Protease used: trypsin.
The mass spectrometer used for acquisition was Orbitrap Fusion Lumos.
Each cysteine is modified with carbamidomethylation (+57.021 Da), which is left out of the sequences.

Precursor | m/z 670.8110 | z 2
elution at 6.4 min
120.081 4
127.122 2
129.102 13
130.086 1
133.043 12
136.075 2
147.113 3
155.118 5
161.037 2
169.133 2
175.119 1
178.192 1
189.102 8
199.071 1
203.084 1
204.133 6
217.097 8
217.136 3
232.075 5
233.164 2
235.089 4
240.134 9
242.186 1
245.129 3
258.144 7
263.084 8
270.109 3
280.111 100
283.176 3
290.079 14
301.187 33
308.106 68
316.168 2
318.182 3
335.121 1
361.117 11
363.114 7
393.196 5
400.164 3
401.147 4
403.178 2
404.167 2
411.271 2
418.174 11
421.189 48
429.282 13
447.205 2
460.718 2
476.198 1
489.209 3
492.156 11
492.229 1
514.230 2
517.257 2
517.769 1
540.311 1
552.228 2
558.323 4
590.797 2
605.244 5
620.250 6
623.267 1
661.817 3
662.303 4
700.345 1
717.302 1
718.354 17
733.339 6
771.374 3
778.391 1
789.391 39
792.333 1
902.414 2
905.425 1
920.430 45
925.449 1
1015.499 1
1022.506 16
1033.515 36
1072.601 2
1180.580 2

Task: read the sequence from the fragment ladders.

Precursor m/z 670.8110, charge 2+, neutral mass 1339.607 Da.

y ions read from the C-terminal end; the starting point is water plus a proton (19.018):
y1 147.113: +128.095 = K
y2 204.133: +57.020 = G
y3 301.187: +97.054 = P
y4 429.282: +128.095 = K
y5 558.323: +129.041 = E
y6 718.354: +160.031 = C(+57.02)
y7 789.391: +71.037 = A
y8 920.430: +131.039 = M
y9 1033.515: +113.085 = L/I
y10 1180.580: +147.065 = F
Step from the last y ion to MH+: 160.03 = C(+57.02)

The b series is read from the N-terminus and starts from a proton (1.007):
b2 308.106: +307.099 = a mass that would fit C(+57.02) + F
b3 421.189: +113.083 = L/I
b4 552.228: +131.039 = M
b5 623.267: +71.039 = A

Match: CFLMACEKPGK, calculated mass 1339.609 Da. The ladders do not distinguish L from I.

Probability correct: 99%
Marked peaks: 280.111: a2, 308.106: b2, 421.189: b3, 920.430: y8, 789.391: y7, 1033.515: y9, 301.187: y3, 718.354: y6, 290.079: internal CE, 129.102: y1-H2O, 429.282: y4, 133.043: a1, 361.117: internal ACE, 418.174: internal CEK, 492.156: internal MACE, 240.134: internal EK-H2O, 258.144: internal EK, 363.114: internal MAC, 204.133: y2, 232.075: internal AC, 393.196: a3, 558.323: y5, 662.303: precursor-NH3++, 120.081: imm. F, 147.113: y1, 245.129: internal LM, 489.209: internal ACEK, 771.374: y7-H2O, 400.164: internal CEK-H2O, 217.136: internal LM-CO, 283.176: y3-H2O, 1180.580: y10, 552.228: b4, 403.178: b3-H2O, 411.271: y4-H2O, 460.718: y8++, 902.414: y8-H2O, 316.168: internal LMA, 517.257: y9++, 590.797: y10++, 700.345: y6-H2O, 130.086: y1-NH3, 1015.499: y9-H2O, 476.198: internal LMAC, 540.311: y5-H2O, 203.084: internal MA, 623.267: b5